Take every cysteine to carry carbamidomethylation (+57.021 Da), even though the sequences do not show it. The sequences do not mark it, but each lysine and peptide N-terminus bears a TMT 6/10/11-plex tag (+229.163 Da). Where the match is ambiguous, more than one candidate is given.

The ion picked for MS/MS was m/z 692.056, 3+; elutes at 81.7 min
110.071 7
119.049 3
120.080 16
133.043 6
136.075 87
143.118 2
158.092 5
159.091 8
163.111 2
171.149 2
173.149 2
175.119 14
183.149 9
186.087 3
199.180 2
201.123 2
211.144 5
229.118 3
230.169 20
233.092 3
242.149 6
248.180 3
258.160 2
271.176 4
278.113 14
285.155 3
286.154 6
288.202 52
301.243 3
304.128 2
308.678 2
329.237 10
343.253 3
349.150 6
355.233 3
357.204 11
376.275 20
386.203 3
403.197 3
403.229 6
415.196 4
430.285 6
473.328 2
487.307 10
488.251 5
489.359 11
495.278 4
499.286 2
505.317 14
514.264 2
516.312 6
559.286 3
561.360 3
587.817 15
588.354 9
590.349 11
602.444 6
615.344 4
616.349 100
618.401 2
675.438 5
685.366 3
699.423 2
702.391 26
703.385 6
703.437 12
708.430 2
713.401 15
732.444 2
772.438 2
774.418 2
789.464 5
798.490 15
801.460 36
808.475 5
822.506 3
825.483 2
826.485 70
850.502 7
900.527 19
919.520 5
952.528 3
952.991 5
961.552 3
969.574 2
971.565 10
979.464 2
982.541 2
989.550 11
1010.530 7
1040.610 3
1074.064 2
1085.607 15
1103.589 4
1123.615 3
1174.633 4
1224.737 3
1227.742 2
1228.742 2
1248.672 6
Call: VTGEPLYNAVVWLDLR
P(correct): 0.99
Other candidates: none close
PTMs: only the fixed ones
Calculated mass: 2073.1462 Da
Protein match: Glycerol kinase (Gk, Q64516)
Position in protein: 103-118
Measured neutral mass: 2073.146 Da
Order not shown by the fragments: none
Peak labels:
175.119 → y1+
288.202 → y2+
403.229 → y3+
516.312 → y4+
702.391 → y5+
801.460 → y6+
900.527 → y7+
971.565 → y8+
1085.607 → y9+
1248.672 → y10+
329.237 → b1+
430.285 → b2+
487.307 → b3+
616.349 → b4+
713.401 → b5+
826.485 → b6+
989.550 → b7+
1103.589 → b8+
1174.633 → b9+
158.092 → y1-NH3+
271.176 → y2-NH3+
386.203 → y3-NH3+
499.286 → y4-NH3+
685.366 → y5-NH3+
808.475 → b6-H2O+
301.243 → a1+
588.354 → a4+
798.490 → a6+
961.552 → a7+
183.149 → internal PL-CO
186.087 → internal NA
201.123 → internal LD-CO
211.144 → internal PL
229.118 → internal LD
258.160 → internal VW-CO
278.113 → internal YN
285.155 → internal NAV
286.154 → internal VW
349.150 → internal YNA
415.196 → internal WLD
488.251 → internal PLYN
514.264 → internal VWLD
559.286 → internal PLYNA
136.075 → Imm-Y
159.091 → Imm-W
230.169 → whole tag

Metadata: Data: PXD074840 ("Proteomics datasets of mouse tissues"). The sample was prepared from Mus musculus. Recorded for this sample: strain: C57BL/6N; sex: male and female mixed in TMT set. Digestion protease: trypsin. The spectra come from Orbitrap Exploris 240, and fragmentation was by HCD.